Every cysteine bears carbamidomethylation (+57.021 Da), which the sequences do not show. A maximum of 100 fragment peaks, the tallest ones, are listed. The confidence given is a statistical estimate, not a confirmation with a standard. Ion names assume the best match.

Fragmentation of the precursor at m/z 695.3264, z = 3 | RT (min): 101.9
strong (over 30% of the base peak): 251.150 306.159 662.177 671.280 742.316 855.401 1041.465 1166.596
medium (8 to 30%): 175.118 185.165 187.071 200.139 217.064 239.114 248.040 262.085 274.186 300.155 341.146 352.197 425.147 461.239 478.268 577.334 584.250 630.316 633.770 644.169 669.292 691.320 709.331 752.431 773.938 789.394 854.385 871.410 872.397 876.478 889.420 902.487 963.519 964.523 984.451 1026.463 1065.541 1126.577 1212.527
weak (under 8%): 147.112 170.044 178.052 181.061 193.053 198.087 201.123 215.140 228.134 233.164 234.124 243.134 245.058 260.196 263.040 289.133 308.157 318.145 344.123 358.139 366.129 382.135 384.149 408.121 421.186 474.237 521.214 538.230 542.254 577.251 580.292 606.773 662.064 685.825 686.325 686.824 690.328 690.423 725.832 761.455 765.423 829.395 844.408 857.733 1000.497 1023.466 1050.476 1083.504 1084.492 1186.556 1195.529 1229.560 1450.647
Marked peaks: y1 +R at 175.118 | y2 +M at 306.159 | y3 +D at 421.186 | y4 +Y at 584.250 | y5 +S at 671.280 | y6 +A at 742.316 | y7 +L at 855.401 | y8 +E at 984.451 | y9 +G at 1041.465 | b2 +IH at 251.150 | b3 +T at 352.197 | b5 +PM at 580.292 | b6 +E at 709.331 | b7 +Y at 872.397 | b10 +K[+43.0058]GE at 1229.560 | y2-NH3 at 289.133 | y10-NH3 at 1195.529 | b6-H2O at 691.320 | b7-H2O at 854.385 | b8-NH3 at 1026.463 | b9-NH3^2 at 542.254 | b10-NH3 at 1212.527 | b10-NH3^2 at 606.773 | internal GE at 187.071 | internal EL-CO at 215.140 | internal HT at 239.114 | internal EL at 243.134 | internal GEL at 300.155 | internal SYD at 366.129
Interpretation: IHTPMEYK[+43.0058]GELASYDMR (99%)
Modified residues: carbamylation on K8
Chemical formula: C90H138N24O29S2
Calculated monoisotopic mass: 2082.9503 Da
Bond coverage: 14 of 16
Protein: Isocitrate dehydrogenase [NAD] subunit beta, mitochondrial (IDH3B, O43837)
Location: 115-131
Protein's organism: Homo sapiens
Measured neutral mass: 2082.957 Da

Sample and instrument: Biological source: Homo sapiens. Sample details: strain: LoVo. Enzyme: trypsin. How were the ions fragmented? By HCD.